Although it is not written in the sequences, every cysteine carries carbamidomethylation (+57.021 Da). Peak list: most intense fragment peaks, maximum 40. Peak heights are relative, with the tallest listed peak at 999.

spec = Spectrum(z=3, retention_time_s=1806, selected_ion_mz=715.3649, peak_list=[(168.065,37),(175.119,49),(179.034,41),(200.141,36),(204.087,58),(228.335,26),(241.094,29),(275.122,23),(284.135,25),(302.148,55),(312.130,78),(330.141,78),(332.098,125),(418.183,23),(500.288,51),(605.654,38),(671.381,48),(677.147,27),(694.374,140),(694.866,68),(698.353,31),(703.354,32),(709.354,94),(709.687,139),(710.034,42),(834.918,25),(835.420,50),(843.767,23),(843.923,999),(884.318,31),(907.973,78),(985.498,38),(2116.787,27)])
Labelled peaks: y1+ +R at 175.119, y6+ at 671.381, y9++ +ATR at 500.288, y13++ at 694.374, y16++ +PSD at 843.923, y17++ +K at 907.973, b5+ at 330.141, y16-H2O++ at 834.918, b4-H2O+ at 241.094, b5-H2O+ at 312.130, a5+ at 302.148, precursor-H2O+++ at 709.354, precursor-NH3+++ at 709.687, int AK at 200.141, y16-H2O++ M+1 at 835.420
What it could be:
- GGSGAKPSDTASEATRPATLNR	90%
Elemental formula: C86H146N30O34
Calculated monoisotopic mass: 2143.0618 Da
Precursor error: +5.2 ppm
Bond coverage: 6 of 21
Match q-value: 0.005
From protein: Eukaryotic translation initiation factor 4 gamma 1 (Eif4g1, Q6NZJ6)
Protein positions: 1103-1124
Protein's organism: Mus musculus
Neutral mass: 2143.073 Da
Peptide ends: one end was not made by the enzyme

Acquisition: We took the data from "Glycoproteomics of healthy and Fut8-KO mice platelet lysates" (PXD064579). Taxonomy: Mus musculus. The sample: material: platelet lysate; extract: HILIC glycopeptide enrichment of tryptic peptides. Peptides were produced with trypsin as the protease. Which instrument and fragmentation? Orbitrap Exploris 480 and HCD.